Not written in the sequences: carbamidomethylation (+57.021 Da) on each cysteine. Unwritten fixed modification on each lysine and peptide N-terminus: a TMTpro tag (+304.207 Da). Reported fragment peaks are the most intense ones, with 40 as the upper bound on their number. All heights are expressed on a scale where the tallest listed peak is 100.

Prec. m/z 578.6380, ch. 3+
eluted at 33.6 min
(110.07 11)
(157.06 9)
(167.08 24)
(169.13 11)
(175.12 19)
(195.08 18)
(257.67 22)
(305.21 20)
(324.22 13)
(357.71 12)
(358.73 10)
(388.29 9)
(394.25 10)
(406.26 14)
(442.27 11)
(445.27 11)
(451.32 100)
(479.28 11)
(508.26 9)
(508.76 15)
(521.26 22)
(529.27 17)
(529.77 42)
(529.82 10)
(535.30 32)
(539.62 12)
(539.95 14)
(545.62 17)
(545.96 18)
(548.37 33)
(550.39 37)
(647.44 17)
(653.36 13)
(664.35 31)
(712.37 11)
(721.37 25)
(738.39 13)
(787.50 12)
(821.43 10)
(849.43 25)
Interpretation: TEEGQAS[Phospho]PVK
How sure: 99%
Competing matches: none
Modified residues: phosphorylation on S7 | Formula: C59[13C]14H123N14[15N]4O27P | Theoretical neutral mass: 1732.8894 Da | Precursor mass error: +1.6 ppm | Intensity explained: 47% | Cleavages seen: 8 of 9 | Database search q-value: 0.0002 | Stretches of unproven order: A6-S7
Interpreted peaks:
451.32 → y1
550.39 → y2
535.30 → b2
664.35 → b3
721.37 → b4
849.43 → b5
305.21 → whole tag
647.44 → y3
406.26 → b1
324.22 → y3^2
787.50 → y5-H3PO4
358.73 → y4-H3PO4^2
394.25 → y5-H3PO4^2
821.43 → a5

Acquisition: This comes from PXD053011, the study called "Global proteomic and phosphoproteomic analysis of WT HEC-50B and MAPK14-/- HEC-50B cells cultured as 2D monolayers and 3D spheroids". The biological source of the sample is Homo sapiens. Conditions of this sample: strain: HEC-50B; material: cells; time: 12 days culture; extract: phosphopeptides (Fe-NTA enrichment); mixed conditions: wild type and MAPK14 knockout, 2D monolayer and 3D spheroid; fraction: 1. The enzyme used for digestion was trypsin. The peptide ions were fragmented by HCD; the mass spectrometer was Orbitrap Exploris 480.